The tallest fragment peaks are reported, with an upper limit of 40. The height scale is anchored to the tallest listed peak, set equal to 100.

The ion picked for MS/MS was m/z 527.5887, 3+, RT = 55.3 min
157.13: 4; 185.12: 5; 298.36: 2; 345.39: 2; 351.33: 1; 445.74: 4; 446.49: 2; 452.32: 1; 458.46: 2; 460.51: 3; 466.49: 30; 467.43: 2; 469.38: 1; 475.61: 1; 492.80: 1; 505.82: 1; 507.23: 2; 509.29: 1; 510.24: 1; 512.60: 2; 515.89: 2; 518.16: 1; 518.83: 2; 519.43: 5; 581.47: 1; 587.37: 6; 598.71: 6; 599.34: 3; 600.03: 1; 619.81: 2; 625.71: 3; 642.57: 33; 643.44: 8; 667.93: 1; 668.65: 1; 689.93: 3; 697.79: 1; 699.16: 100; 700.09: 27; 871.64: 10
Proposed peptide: AILSC[+57.0215]GYDLHFER
Reliability: 0.90
Next best: none in contention
Modifications: carbamidomethylation on C5
Elemental formula: C70H105N19O21S
Cleavages seen: 4 of 12
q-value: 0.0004
Protein: HECT domain E3 ubiquitin protein ligase 4 (Hectd4, E9Q2E4)
Protein positions: 3854-3866
Precursor neutral mass: 1579.744 Da
Stretches of unproven order: A1-I2, G6-R13
Fragment ions:
- 185.12: b2
- 466.49: y11^3
- 518.83: y8^2
- 598.71: y9^2
- 642.57: y10^2
- 689.93: y11-18^2
- 699.16: y11^2

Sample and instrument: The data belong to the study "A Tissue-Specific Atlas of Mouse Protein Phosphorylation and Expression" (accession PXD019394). Species sampled: Mus musculus. Experimental condition: run type: fraction series; material: brain; extract: whole proteome, in-gel tryptic digest; fraction: 1. Digestion: trypsin. Precursors were fragmented using CID; instrument: LTQ Orbitrap. Fragment masses are of low resolution, good to about 0.5 m/z.